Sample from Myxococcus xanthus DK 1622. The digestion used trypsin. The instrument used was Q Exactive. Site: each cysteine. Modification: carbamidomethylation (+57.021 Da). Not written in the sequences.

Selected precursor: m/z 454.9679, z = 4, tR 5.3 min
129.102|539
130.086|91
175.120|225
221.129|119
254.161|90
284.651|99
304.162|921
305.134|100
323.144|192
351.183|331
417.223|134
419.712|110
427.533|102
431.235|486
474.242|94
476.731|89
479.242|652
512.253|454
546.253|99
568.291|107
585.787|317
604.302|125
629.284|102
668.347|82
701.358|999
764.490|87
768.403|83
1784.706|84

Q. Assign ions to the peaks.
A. 175.12: y1 +R; 304.16: y2 +E; 604.30: y5 +GKD; 701.36: y6 +P; 351.18: y6^2+; 419.71: y7^2+ +H; 476.73: y8^2+ +N; 512.25: y9^2+ +A; 585.79: y10^2+ +F; 546.25: b6; 629.28: b7-18; 323.14: internal ANH

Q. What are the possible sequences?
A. TKDGGSTFANHPGKDER
How sure: 98%

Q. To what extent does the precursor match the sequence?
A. Referenced to the computed m/z of 454.9698, the error is -4.1 ppm.

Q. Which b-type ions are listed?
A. b6.